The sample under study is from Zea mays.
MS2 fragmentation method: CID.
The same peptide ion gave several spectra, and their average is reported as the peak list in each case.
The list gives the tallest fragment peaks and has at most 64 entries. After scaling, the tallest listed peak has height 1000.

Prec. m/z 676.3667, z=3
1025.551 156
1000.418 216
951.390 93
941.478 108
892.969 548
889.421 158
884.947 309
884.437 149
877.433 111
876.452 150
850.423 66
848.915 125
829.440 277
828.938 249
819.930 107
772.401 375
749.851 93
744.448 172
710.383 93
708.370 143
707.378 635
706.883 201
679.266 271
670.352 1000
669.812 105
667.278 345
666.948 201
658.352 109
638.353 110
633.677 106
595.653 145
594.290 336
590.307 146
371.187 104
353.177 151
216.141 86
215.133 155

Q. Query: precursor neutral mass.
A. 2026.078 Da, from (m/z − 1.00728) × 3.

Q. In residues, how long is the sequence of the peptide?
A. Residues: 18.

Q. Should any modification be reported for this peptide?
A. No, there is none to report.

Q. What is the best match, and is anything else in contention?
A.
1) EIQIMHHLSGHTNVVAIK (99%)

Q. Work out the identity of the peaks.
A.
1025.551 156 y10
1000.418 216 ?
951.390 93 ?
941.478 108 ?
892.969 548 y16++
889.421 158 b7
884.947 309 b16++ 13C
884.437 149 b16++
877.433 111 ?
876.452 150 ?
850.423 66 ?
848.915 125 b15++
829.440 277 y15++ 13C
828.938 249 y15++
819.930 107 y15-H2O++
772.401 375 y14++
749.851 93 b13++
744.448 172 y7
710.383 93 ?
708.370 143 ?
707.378 635 ?
706.883 201 y13++
679.266 271 ?
670.352 1000 precursor-H2O+++
669.812 105 ?
667.278 345 ?
666.948 201 ?
658.352 109 ?
638.353 110 y12++
633.677 106 ?
595.653 145 y16+++
594.290 336 ?
590.307 146 ?
371.187 104 b3
353.177 151 b3-H2O
216.141 86 ?
215.133 155 a2